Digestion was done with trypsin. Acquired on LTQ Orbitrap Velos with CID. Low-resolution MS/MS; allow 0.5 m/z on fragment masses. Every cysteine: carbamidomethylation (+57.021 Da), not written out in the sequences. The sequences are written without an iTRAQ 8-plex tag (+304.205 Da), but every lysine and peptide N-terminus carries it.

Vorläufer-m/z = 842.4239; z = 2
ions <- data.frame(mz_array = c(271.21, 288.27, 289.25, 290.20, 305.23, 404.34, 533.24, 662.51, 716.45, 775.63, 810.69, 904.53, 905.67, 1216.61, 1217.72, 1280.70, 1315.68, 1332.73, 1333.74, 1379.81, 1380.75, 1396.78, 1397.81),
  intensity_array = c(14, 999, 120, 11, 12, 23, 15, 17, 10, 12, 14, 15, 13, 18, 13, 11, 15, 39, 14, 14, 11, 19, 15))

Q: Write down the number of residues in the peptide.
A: Its length is 11 residues.

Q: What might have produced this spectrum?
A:
* VEELEM(ox)TEDIR, 0.99

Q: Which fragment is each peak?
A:
mz,ion
288.27,y(2)
404.34,b(1)
1396.78,b(9)
1397.81,b(9) iso1

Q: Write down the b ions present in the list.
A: b1 and b9.

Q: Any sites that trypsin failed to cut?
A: None present.

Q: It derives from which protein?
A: Golgi apparatus protein 1 (Glg1, Q62638, Rattus norvegicus), residues 799 to 809.

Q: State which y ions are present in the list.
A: y2.